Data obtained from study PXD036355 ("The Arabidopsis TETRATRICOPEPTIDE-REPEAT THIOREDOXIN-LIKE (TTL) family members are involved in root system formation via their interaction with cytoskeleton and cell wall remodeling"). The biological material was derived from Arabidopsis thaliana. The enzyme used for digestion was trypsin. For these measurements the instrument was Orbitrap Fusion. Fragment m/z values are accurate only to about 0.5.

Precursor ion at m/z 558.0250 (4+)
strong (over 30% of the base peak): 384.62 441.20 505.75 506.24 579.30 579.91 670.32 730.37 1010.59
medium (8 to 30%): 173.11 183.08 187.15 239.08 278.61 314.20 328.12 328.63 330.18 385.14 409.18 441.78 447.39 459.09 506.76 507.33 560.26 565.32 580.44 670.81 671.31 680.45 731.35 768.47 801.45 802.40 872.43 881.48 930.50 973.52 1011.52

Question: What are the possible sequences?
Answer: RDHM(ox)VLLEFVTAAGITHGMD
Match confidence: 0.95

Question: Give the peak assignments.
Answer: b8^2+ = 505.75, b9^2+ = 579.30, y7 = 730.37, b6^2+ = 384.62, b7^2+ or y4-H2O = 441.20, b8 = 1010.59, b11-H2O^2+ = 670.32, y4 = 459.09, y8 = 801.45, y5 = 560.26, b6 = 768.47, b8 isotope = 1011.52, b3 = 409.18, y8 isotope = 802.40, b4^2+ = 278.61, y9 = 872.43, y10 = 973.52, b7 = 881.48